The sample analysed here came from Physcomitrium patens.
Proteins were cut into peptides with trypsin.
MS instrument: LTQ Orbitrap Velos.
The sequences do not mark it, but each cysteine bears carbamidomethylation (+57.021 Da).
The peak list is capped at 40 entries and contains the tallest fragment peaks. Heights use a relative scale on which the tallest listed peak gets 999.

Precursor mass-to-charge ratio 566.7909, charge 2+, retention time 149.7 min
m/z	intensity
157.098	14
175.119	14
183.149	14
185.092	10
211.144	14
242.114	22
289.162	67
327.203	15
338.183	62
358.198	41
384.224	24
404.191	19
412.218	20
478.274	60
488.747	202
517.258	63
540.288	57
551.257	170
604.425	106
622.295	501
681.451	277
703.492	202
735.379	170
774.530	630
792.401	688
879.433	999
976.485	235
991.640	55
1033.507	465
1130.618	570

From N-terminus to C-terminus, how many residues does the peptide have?
It has 11 residues.

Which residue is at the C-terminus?
Residue: arginine (R).

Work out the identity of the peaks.
- y1 +R, 175.12
- y2 +N, 289.16
- y3 +D, 404.19
- y4 +F, 551.26
- y5 +A, 622.30
- y6 +L, 735.38
- y7 +G, 792.40
- y8 +S, 879.43
- y9 +P, 976.49
- y9^2, 488.75
- y10 +G, 1033.51
- y10^2, 517.26
- b2 +VG, 157.10
- internal PS, 185.09
- internal GPS, 242.11

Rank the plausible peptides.
VGPSGLAFDNR (confidence 0.99)

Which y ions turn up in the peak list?
y1, y2, y3, y4, y5, y6, y7, y8, y9 and y10.

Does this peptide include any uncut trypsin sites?
Missed sites: 0.

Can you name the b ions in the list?
b2.

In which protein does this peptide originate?
Subtilisin-like protease (LOC112295146, A0A2K1J0K0), residues 533 to 543.